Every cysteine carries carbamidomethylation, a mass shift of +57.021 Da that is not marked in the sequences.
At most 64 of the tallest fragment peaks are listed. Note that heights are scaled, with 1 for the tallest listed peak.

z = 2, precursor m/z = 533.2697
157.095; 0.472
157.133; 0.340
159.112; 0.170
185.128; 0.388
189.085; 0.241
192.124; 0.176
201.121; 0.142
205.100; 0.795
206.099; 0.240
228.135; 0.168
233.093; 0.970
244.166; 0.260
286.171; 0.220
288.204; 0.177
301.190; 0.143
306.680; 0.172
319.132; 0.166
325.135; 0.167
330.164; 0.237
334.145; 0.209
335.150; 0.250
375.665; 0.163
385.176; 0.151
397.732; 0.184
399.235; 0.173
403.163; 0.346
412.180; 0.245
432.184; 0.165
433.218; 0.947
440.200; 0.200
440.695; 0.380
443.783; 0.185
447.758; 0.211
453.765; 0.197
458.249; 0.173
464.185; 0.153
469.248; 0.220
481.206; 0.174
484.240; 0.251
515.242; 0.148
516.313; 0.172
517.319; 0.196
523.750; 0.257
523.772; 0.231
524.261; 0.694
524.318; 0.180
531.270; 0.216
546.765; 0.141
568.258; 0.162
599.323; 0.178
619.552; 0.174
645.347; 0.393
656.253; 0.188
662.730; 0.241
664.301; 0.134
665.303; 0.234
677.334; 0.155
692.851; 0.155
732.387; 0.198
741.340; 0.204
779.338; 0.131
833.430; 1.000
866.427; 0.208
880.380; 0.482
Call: TMTSEDLLR
Confidence: probable, 90%
Could also be: none close
PTMs: none
Chemical formula: C43H76N12O17S
Calculated mass: 1064.5172 Da
Share of listed intensity explained: 29%
Backbone bonds with an ion: 5 of 8
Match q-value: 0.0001
Precursor neutral mass: 1064.525 Da
Annotation: a2+ 205.100, b2+ 233.093, y2+ 288.204, b3+ 334.145, b4-H2O+ 403.163, y4+ 516.313, precursor-H2O++ 524.261, y5+ 645.347, y6+ 732.387, y7+ 833.430

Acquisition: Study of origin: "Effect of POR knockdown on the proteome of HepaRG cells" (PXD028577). The sample is from Homo sapiens. Experimental condition: strain: HepaRG; material: differentiated HepaRG cells; genotype: vector control. Digestion protease: trypsin. The mass spectrometer was 6550 iFunnel Q-TOF LC/MS.